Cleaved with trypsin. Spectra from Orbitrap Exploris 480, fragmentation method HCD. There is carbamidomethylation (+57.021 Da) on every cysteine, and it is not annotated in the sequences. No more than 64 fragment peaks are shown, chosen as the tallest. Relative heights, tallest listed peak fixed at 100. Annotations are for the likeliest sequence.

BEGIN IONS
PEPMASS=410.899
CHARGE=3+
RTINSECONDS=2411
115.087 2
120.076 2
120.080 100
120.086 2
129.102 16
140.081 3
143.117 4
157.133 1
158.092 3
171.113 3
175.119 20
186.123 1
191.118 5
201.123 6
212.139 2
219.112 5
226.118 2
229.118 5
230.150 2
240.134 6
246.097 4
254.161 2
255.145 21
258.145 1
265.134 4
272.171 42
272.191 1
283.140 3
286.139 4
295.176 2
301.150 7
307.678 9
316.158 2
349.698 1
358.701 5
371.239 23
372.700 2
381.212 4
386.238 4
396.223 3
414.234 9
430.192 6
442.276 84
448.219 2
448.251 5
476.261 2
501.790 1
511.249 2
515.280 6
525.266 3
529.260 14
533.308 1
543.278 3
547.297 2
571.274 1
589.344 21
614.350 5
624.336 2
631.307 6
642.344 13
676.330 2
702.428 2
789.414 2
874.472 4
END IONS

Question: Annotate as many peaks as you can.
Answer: {"y1 +R": 175.119, "y2 +P": 272.171, "y3 +V": 371.239, "y3++": 186.123, "y4 +A": 442.276, "y5 +F": 589.344, "y5++": 295.176, "y6 +I": 702.428, "y8 +GD": 874.472, "y9++ +K": 501.790, "b2 +VE": 229.118, "b4 +KG": 414.234, "b5 +D": 529.260, "b5++": 265.134, "b6 +I": 642.344, "b7 +F": 789.414, "y1-NH3": 158.092, "y2-H2O": 254.161, "y2-NH3": 255.145, "b4-H2O": 396.223, "b5-H2O": 511.249, "b6-H2O": 624.336, "a2": 201.123, "a4": 386.238, "a6": 614.350, "AV-CO internal": 143.117, "AV internal": 171.113, "FA-CO internal": 191.118, "FA internal": 219.112, "EK-CO internal": 230.150, "EK-H2O internal": 240.134, "EK internal": 258.145, "GDI internal": 286.139, "KGD internal": 301.150, "EKGD internal": 430.192, "F immonium": 120.080}

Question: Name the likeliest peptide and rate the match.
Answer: VEKGDIFAVPR
P(correct): 0.99

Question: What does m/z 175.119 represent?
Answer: The ion observed at m/z 175.119 is y1. It represents the last residue (R), charge 1+.